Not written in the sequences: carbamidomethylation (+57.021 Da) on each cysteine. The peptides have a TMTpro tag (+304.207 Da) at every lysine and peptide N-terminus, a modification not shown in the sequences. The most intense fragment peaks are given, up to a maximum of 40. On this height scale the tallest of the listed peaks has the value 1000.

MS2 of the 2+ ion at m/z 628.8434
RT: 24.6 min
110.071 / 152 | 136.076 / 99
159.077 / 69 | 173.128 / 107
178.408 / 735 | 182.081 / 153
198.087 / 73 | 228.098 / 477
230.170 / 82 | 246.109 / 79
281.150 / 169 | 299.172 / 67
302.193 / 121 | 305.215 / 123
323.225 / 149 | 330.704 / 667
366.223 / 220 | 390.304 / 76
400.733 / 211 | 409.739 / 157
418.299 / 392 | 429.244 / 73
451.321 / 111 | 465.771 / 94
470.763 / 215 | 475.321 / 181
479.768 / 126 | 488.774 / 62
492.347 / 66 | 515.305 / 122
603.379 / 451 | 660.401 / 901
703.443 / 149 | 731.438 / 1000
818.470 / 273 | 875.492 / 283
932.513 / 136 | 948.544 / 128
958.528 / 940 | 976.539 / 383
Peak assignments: Y immonium (136.076), int. AS (159.077), y1 (182.081), int. SGT-H2O (228.098), int. SGT (246.109), y2 (281.150), intact tag (305.215), a1 (390.304), b1 (418.299), b2 (475.321), b3 (603.379), b4 (660.401), a5 (703.443), b5 (731.438), b6 (818.470), b7 (875.492), a8 (948.544), b8-H2O (958.528), b8 (976.539)
Best candidate: IGQGASGTVY (prob. 0.99)
Calculated monoisotopic mass: 1255.6733 Da
Precursor mass error: -0.8 ppm
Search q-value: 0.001
Peptide ends: one end was not made by the enzyme
Order taken from the database: none

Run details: Species of origin: Homo sapiens. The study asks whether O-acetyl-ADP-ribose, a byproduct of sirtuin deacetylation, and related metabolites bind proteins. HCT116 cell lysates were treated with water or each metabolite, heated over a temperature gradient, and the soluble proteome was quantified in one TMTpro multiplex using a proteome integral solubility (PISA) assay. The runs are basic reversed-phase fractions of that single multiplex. The sample: strain: HCT116; material: cell lysate; extract: soluble fraction after 48-58 °C heat gradient; multiplexed treatments: water control, O-acetyl-ADP-ribose, ADP-ribose, nicotinamide, NAD, AMP (1 mM each). The peptides result from digestion with trypsin. Mass spectrometer: Orbitrap Fusion Lumos. Fragmentation method: HCD.